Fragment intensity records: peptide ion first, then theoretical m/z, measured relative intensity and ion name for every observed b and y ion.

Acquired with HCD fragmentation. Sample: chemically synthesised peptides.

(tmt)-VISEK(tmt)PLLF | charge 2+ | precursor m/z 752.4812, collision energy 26
mz=279.170 height=1 assignment=y2
mz=329.239 height=28 assignment=b1
mz=442.323 height=12 assignment=b2
mz=489.307 height=8 assignment=y4
mz=508.331 height=32 assignment=b5(2+)
mz=529.355 height=4 assignment=b3
mz=556.858 height=4 assignment=b6(2+)
mz=613.400 height=46 assignment=b7(2+)
mz=658.397 height=11 assignment=b4
mz=669.942 height=100 assignment=b8(2+)
mz=846.565 height=14 assignment=y5
mz=975.608 height=5 assignment=y6
mz=1015.655 height=13 assignment=b5
mz=1062.640 height=20 assignment=y7
mz=1175.724 height=32 assignment=y8

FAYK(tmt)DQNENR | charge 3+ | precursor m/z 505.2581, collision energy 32
mz=175.119 height=6 assignment=y1
mz=219.113 height=23 assignment=b2
mz=289.162 height=14 assignment=y2
mz=418.204 height=8 assignment=y3
mz=532.247 height=30 assignment=y4
mz=566.799 height=37 assignment=y7(2+)
mz=648.331 height=100 assignment=y8(2+)
mz=660.306 height=16 assignment=y5
mz=683.849 height=41 assignment=y9(2+)
mz=775.333 height=31 assignment=y6

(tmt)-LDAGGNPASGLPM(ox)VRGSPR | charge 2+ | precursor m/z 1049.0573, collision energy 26
mz=175.119 height=36 assignment=y1
mz=272.172 height=36 assignment=y2
mz=343.254 height=27 assignment=b1
mz=359.204 height=9 assignment=y3
mz=416.225 height=36 assignment=y4
mz=458.281 height=100 assignment=b2
mz=529.318 height=18 assignment=b3
mz=586.340 height=9 assignment=b4
mz=643.361 height=18 assignment=b5
mz=671.395 height=9 assignment=y6
mz=757.404 height=64 assignment=b6
mz=820.420 height=45 assignment=y17(2+)
mz=925.494 height=18 assignment=b8
mz=1012.526 height=18 assignment=b9
mz=1028.567 height=27 assignment=y9
mz=1069.548 height=18 assignment=b10
mz=1182.632 height=27 assignment=b11

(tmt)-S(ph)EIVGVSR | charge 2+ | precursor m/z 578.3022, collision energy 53
mz=175.119 height=100 assignment=y1
mz=262.151 height=11 assignment=y2
mz=361.219 height=5 assignment=y3
mz=397.169 height=7 assignment=b1
mz=418.241 height=28 assignment=y4
mz=517.309 height=9 assignment=y5
mz=526.211 height=5 assignment=b2
mz=630.393 height=15 assignment=y6
mz=639.295 height=7 assignment=b3

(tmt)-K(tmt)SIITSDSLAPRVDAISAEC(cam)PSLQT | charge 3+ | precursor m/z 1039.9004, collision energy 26
mz=248.124 height=26 assignment=y2
mz=361.208 height=8 assignment=y3
mz=394.276 height=2 assignment=b3(2+)
mz=450.818 height=4 assignment=b4(2+)
mz=501.342 height=2 assignment=b5(2+)
mz=545.293 height=78 assignment=y5
mz=587.428 height=3 assignment=b1
mz=602.371 height=18 assignment=b7(2+)
mz=645.887 height=8 assignment=b8(2+)
mz=702.429 height=20 assignment=b9(2+)
mz=705.324 height=23 assignment=y6
mz=737.948 height=39 assignment=b10(2+)
mz=822.406 height=5 assignment=y15(2+)
mz=834.366 height=3 assignment=y7
mz=864.525 height=3 assignment=b12(2+)
mz=971.572 height=18 assignment=b14(2+)
mz=992.435 height=10 assignment=y9
mz=1007.091 height=10 assignment=b15(2+)
mz=1063.633 height=49 assignment=b16(2+)
mz=1107.149 height=17 assignment=b17(2+)
mz=1142.667 height=23 assignment=b18(2+)
mz=1203.735 height=7 assignment=b7
mz=1207.189 height=77 assignment=b19(2+)
mz=1287.204 height=100 assignment=b20(2+)
mz=1379.246 height=20 assignment=b22(2+)
mz=1435.789 height=42 assignment=b23(2+)
mz=1474.888 height=4 assignment=b10

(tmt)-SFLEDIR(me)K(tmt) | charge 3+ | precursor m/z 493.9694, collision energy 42
mz=273.700 height=2 assignment=y2(2+)
mz=317.202 height=12 assignment=b1
mz=330.242 height=100 assignment=y3(2+)
mz=376.276 height=26 assignment=y1
mz=387.755 height=3 assignment=y4(2+)
mz=464.271 height=18 assignment=b2
mz=508.819 height=1 assignment=y6(2+)
mz=577.355 height=11 assignment=b3
mz=582.353 height=2 assignment=y7(2+)
mz=706.397 height=9 assignment=b4
mz=821.424 height=32 assignment=b5

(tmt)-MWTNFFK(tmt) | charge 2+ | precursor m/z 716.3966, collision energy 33
mz=361.211 height=100 assignment=b1
mz=376.276 height=52 assignment=y1
mz=523.344 height=36 assignment=y2
mz=547.290 height=37 assignment=b2
mz=648.338 height=22 assignment=b3
mz=670.413 height=22 assignment=y3
mz=762.381 height=20 assignment=b4
mz=784.456 height=24 assignment=y4
mz=885.503 height=30 assignment=y5
mz=909.449 height=17 assignment=b5
mz=1056.517 height=10 assignment=b6
mz=1071.583 height=33 assignment=y6

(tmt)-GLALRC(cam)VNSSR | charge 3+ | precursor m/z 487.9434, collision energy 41
mz=175.119 height=100 assignment=y1
mz=262.151 height=17 assignment=y2
mz=287.192 height=24 assignment=b1
mz=349.183 height=15 assignment=y3
mz=370.753 height=25 assignment=b5(2+)
mz=400.276 height=59 assignment=b2
mz=450.768 height=22 assignment=b6(2+)
mz=463.226 height=40 assignment=y4
mz=471.313 height=97 assignment=b3
mz=500.302 height=9 assignment=b7(2+)
mz=531.777 height=7 assignment=y9(2+)
mz=557.324 height=31 assignment=b8(2+)
mz=562.294 height=31 assignment=y5
mz=584.397 height=29 assignment=b4
mz=588.319 height=6 assignment=y10(2+)
mz=600.840 height=9 assignment=b9(2+)
mz=722.325 height=48 assignment=y6

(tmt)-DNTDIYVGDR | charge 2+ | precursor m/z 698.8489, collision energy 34
mz=175.119 height=100 assignment=y1
mz=345.197 height=31 assignment=b1
mz=347.167 height=12 assignment=y3
mz=446.236 height=6 assignment=y4
mz=459.240 height=6 assignment=b2
mz=560.288 height=6 assignment=b3
mz=609.299 height=12 assignment=y5
mz=675.315 height=100 assignment=b4
mz=722.383 height=69 assignment=y6
mz=788.399 height=38 assignment=b5
mz=951.462 height=25 assignment=b6
mz=1050.531 height=6 assignment=b7
mz=1052.501 height=19 assignment=y9
mz=1222.579 height=12 assignment=b9